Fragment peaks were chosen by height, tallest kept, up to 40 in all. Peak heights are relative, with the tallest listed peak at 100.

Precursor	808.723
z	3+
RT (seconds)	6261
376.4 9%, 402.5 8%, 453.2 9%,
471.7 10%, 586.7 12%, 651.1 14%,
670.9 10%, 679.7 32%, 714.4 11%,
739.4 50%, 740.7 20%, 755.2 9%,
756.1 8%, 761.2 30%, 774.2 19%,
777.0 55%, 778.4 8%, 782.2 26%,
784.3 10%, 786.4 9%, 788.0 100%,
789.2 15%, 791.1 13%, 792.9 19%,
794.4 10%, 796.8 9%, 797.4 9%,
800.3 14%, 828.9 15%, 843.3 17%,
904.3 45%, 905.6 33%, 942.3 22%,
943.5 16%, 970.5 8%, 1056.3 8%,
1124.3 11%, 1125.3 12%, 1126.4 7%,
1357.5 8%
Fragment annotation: 904.3 = y8 | 1124.3 = y10 +GY | 791.1 = y14²⁺ | 714.4 = b5 | 843.3 = b6 +E | 942.3 = b7 +V | 1056.3 = b8 +N | 651.1 = b10²⁺ +DE | 1357.5 = b11 +G | 679.7 = b11²⁺ | 761.2 = b12²⁺ +Y | 1125.3 = b19²⁺ | 782.2 = y14-H2O²⁺
Proposed sequence: [+229.1629]-GANLEEVNDEGYTPLM[+15.9949]EAAR
Confidence: 0.90
Other contenders: none close
Mods: a TMT 6/10/11-plex tag on the N-terminus and oxidation on M16 | Intensity explained: 33% | Bond coverage: 8 of 19 | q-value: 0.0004 | Protein: Ankyrin repeat and KH domain-containing protein 1 (ANKHD1, Q8IWZ3) | Organism: Homo sapiens | Measured neutral mass: 2423.147 Da

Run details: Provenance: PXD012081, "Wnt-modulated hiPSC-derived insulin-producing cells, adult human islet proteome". Sample source (organism): Homo sapiens. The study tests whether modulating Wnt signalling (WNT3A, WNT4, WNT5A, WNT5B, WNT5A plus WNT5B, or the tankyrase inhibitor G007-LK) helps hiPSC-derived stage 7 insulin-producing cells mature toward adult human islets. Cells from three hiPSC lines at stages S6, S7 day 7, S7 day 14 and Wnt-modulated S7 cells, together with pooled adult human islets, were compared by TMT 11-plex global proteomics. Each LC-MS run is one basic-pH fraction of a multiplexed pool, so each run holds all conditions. The sample: run type: fraction series; material: hiPSC-derived pancreatic endocrine cells and adult pancreatic islets (mixed in TMT pool); extract: basic pH reversed-phase peptide fraction. Cleavage enzyme: trypsin. Fragmentation was carried out by CID, with Orbitrap Fusion as the instrument. Fragment masses are of low resolution, good to about 0.5 m/z.